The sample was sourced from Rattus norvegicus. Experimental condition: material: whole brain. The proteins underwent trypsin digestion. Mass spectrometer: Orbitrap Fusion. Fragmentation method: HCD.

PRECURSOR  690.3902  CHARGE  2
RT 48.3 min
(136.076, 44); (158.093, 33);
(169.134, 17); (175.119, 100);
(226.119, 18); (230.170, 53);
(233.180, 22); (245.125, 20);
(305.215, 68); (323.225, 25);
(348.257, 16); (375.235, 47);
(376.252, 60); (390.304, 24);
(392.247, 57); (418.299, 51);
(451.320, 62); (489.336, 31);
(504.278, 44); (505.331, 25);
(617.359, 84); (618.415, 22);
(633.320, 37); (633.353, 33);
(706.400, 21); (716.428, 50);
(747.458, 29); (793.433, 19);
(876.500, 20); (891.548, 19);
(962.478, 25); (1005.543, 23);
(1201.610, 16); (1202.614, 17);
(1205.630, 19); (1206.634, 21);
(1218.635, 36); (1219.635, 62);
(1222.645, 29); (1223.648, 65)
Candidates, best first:
* [TMTpro]-LSLEEELSR - 0.99
PTMs: a TMTpro tag on the N-terminus
Formula: C53[13C]7H103N13[15N]2O21
Theoretical neutral mass: 1378.7628 Da
Mass error: +2.2 ppm
Matched intensity: 39%
Cleavages seen: 7 of 8
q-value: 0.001
Protein match: Leucine rich repeat containing 45 (Lrrc45, A0A0G2K878)
Peak identities:
158.093 → y1-NH3+
175.119 → y1+
245.125 → y2-NH3+
305.215 → whole tag
375.235 → y3+
390.304 → a1+
418.299 → b1+
504.278 → y4+
505.331 → b2+
618.415 → b3+
633.320 → y5+
747.458 → b4+
876.500 → b5+
962.478 → y8+
1005.543 → b6+
Probably mixed in: [TMTpro]-SPQVLYSPVSPLSPHR/3 at m/z 690.06, with b3+ 617.359, y6+ 706.400, b4+ 716.428, y7+ 793.433